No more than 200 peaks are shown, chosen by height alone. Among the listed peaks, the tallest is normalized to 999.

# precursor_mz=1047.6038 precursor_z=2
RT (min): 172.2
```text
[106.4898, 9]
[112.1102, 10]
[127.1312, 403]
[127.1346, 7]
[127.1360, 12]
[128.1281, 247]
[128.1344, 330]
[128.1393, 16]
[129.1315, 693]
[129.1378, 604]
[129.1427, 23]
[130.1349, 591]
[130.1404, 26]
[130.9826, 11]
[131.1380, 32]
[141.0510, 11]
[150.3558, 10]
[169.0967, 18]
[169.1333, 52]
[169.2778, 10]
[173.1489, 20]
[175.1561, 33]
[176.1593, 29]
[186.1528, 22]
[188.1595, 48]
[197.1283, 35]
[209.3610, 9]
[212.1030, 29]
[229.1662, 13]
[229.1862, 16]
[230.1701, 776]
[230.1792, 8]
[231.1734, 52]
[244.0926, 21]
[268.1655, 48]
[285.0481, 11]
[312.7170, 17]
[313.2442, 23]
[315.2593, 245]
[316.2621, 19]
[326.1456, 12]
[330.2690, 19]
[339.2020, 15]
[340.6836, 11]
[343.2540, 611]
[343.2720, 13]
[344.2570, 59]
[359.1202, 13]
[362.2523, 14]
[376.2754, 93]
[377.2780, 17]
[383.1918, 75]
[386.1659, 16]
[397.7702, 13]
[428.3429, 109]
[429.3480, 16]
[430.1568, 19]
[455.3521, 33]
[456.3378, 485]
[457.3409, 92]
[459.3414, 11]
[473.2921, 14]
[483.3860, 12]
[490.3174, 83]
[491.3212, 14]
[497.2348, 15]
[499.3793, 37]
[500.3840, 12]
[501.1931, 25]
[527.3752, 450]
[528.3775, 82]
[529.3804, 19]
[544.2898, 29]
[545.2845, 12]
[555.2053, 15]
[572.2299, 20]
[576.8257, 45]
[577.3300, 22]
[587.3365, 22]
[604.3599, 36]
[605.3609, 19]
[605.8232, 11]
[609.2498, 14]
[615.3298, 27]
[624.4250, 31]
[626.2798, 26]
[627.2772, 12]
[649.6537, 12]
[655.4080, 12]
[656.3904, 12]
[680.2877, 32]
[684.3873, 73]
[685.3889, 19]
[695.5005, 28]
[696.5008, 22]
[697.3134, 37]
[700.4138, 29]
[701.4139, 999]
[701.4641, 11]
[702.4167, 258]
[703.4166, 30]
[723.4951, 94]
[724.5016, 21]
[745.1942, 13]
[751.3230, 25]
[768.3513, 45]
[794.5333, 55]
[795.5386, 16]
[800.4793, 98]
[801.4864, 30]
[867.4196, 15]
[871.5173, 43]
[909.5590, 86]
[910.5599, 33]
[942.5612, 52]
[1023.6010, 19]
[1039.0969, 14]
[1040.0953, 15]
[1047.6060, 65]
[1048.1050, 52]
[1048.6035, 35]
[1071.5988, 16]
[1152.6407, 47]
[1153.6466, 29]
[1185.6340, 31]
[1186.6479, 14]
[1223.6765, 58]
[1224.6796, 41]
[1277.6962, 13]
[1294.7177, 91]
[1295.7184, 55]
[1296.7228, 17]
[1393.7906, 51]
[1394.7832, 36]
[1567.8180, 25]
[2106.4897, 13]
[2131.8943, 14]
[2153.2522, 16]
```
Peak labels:
701.41	y4
230.17	whole tag
129.13	reporter
343.25	b1
129.14	reporter
130.13	reporter
456.34	b2
527.38	b3
127.13	reporter
128.13	reporter
702.42	y4 isotope
128.13	reporter
315.26	a1
428.34	a2
800.48	y5
723.50	b5
376.28	y1
457.34	b2 isotope
1294.72	b11
909.56	b7
490.32	y2
528.38	b3 isotope
383.19	int(PVAD)
684.39	y4-NH3
1047.61	precursor²⁺
344.26	b1 isotope
1223.68	b10
794.53	b6
1295.72	b11 isotope
942.56	y7
231.17	whole tag isotope
1048.11	precursor²⁺ isotope
169.13	int(PV-CO)
1393.79	b12
268.17	int(APV)
1152.64	b9
871.52	y6
1224.68	b10 isotope
499.38	a3
604.36	y3
1394.78	b12 isotope
197.13	int(PV)
1048.60	precursor²⁺ 2nd isotope
910.56	b7 isotope
131.14	reporter
1185.63	y9
624.43	b4
703.42	y4 2nd isotope
801.49	y5 isotope
212.10	int(PN)
1153.65	b9 isotope
695.50	a5
626.28	int(PVADNE)
130.14	reporter
1567.82	y13
129.14	reporter
587.34	y3-NH3
696.50	a5 isotope
724.50	b5 isotope
244.09	int(NE)
1023.60	b8
605.36	y3 isotope
430.16	int(ADNE)
685.39	y4-NH3 isotope
316.26	a1 isotope
529.38	b3 2nd isotope
169.10	int(AP)
1296.72	b11 2nd isotope
377.28	y1 isotope
386.17	int(NEAA)
128.14	reporter
1071.60	y8
429.35	a2 isotope
795.54	b6 isotope
339.20	int(APVA)
497.23	int(PVADN)
473.29	y2-NH3
491.32	y2 isotope
359.12	int(DNE)
1277.70	b11-NH3
127.14	reporter
500.38	a3 isotope
326.15	int(PNN)
127.13	reporter
Sequence: [TMT6plex]-LIAPVADNEAAVPNNK[TMT6plex] - 99%
PTMs: a TMT 6/10/11-plex tag on the N-terminus and a TMT 6/10/11-plex tag on K16
Molecular formula: C87[13C]8H158N22[15N]2O28
Mass error: +2.1 ppm
Matched intensity: 90%
Bond coverage: 15 of 15
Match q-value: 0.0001
Source protein: L-lactate dehydrogenase (LDHB, A0A5F9DPL1)
Stretches of unproven order: none

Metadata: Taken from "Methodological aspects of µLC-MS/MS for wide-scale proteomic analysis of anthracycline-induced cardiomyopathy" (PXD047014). The sample is from Oryctolagus cuniculus. The study tests whether microflow LC-MS/MS can replace nanoflow LC-MS/MS for deep TMT-based proteomics, applied to rabbit left ventricular myocardium from severe daunorubicin-induced cardiomyopathy. Three daunorubicin-treated and three saline control rabbits were TMT-labelled, pooled, and analysed after 1D or 2D (high-pH fractionation) separation. Experimental condition: strain: New Zealand White; material: left ventricular myocardium; tmt channels: daunorubicin-treated and saline control, 3 animals each. The peptides come from proteins digested with trypsin. Instrument: Q Exactive (fragmentation by HCD).